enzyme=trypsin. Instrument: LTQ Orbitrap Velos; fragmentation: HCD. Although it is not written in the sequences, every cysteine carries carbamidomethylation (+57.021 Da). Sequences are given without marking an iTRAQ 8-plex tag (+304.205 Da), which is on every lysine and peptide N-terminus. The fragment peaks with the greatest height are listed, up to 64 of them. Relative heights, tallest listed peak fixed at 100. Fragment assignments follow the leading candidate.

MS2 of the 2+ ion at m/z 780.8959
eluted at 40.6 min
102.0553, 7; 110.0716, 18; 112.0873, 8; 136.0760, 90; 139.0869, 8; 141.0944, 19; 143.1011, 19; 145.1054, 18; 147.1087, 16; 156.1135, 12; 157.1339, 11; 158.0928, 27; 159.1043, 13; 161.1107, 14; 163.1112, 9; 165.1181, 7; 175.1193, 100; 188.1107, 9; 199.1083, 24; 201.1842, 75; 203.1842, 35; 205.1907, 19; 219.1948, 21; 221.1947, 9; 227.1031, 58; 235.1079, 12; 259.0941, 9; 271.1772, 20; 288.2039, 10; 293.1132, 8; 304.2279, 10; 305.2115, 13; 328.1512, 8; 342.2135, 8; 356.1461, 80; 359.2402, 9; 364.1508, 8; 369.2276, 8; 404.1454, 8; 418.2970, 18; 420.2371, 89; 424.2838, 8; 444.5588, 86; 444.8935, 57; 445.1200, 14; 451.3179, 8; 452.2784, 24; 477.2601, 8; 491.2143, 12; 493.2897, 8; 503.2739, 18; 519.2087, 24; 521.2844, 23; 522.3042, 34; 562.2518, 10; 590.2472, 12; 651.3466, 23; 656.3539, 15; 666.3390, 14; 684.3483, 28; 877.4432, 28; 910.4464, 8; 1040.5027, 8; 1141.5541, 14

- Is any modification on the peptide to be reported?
  No, nothing to report.

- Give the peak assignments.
  175.1193 → y1
288.2039 → y2
359.2402 → y3
522.3042 → y4
651.3466 → y5
877.4432 → y7
1040.5027 → y8
1141.5541 → y9
420.2371 → b1
521.2844 → b2
684.3483 → b3
910.4464 → b5
158.0928 → y1-NH3
271.1772 → y2-NH3
342.2135 → y3-NH3
503.2739 → b2-H2O
666.3390 → b3-H2O
493.2897 → a2
656.3539 → a3
356.1461 → int PEE
364.1508 → int EYA
491.2143 → int TYPE
519.2087 → int YPEE
590.2472 → int PEEYA
102.0553 → immonium E
112.0873 → immonium R-NH3
136.0760 → immonium Y
305.2115 → whole tag

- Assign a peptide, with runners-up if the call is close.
  1) DTYPEEYALR (99%)